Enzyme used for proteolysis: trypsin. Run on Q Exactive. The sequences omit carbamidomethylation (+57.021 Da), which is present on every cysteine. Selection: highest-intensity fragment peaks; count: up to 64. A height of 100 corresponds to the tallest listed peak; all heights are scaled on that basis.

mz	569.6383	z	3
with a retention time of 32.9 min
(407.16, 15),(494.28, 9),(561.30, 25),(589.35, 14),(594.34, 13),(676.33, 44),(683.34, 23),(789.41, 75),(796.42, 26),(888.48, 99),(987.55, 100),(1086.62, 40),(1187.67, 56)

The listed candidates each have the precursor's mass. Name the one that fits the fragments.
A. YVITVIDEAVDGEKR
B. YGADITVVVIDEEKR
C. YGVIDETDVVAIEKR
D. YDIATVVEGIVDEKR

Candidate B. b and y ion matches: 0 for A, 10 for B, 0 for C and 0 for D.

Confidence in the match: very high, 99%
Annotated peaks:
561.30: y4
676.33: y5
789.41: y6
888.48: y7
987.55: y8
494.28: y8(2+)
1086.62: y9
1187.67: y10
594.34: y10(2+)
407.16: b4